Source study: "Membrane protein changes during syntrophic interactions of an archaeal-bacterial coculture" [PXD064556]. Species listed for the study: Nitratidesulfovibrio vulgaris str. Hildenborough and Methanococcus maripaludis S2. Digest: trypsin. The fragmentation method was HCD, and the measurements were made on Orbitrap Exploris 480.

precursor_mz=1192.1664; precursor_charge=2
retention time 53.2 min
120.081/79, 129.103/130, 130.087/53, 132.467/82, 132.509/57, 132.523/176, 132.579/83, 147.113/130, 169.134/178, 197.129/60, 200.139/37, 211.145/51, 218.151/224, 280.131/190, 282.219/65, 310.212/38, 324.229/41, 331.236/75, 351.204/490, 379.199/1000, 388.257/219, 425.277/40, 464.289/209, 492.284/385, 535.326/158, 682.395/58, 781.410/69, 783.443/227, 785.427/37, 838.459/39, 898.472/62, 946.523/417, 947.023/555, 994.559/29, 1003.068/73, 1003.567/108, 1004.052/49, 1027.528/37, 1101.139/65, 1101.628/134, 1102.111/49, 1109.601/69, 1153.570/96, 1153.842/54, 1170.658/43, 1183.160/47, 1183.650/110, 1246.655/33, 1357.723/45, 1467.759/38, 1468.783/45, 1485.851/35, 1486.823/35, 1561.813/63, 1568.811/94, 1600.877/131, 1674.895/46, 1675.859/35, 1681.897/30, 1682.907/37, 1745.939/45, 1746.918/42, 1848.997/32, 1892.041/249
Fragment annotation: 120.081 [imm(F)] | 129.103 [y1-H2O] | 130.087 [y1-NH3] | 147.113 [y1] | 169.134 [PV-CO internal] | 197.129 [PV internal] | 200.139 [y2-H2O] | 211.145 [IP internal] | 218.151 [y2] | 280.131 [b3] | 310.212 [PVI internal] | 324.229 [IPL internal] | 331.236 [y3] | 351.204 [a4] | 379.199 [b4] | 388.257 [y4] | 425.277 [PLIT internal] | 464.289 [a5] | 492.284 [b5] | 535.326 [y5] | 682.395 [y6] | 783.443 [y7] | 898.472 [y8] | 946.523 [y17^2] | 947.023 [y17^2 isotope] | 994.559 [y18-NH3^2] | 1003.068 [y18^2] | 1003.567 [y18^2 isotope] | 1101.628 [b11] | 1183.160 [precursor-H2O^2] | 1183.650 [precursor-NH3^2] | 1467.759 [y13] | 1485.851 [b14] | 1568.811 [y14] | 1600.877 [b15] | 1681.897 [y15] | 1682.907 [y15 isotope] | 1848.997 [b17] | 1892.041 [y17]
Sequences that fit:
1) [Gln->pyro-Glu]-QAPVIPLITGQRVEDTFFGLAK, probability 0.99
Modified residues: cyclisation to pyroglutamate on the N-terminus
Formula: C111H175N27O31
Calculated monoisotopic mass: 2382.2947 Da
Mass error: +9.9 ppm
Matched intensity: 81%
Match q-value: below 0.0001
Source protein: A-type ATP synthase subunit A (atpA, Q6LYE7)
Protein positions: 203-224
Taxon: Methanococcus maripaludis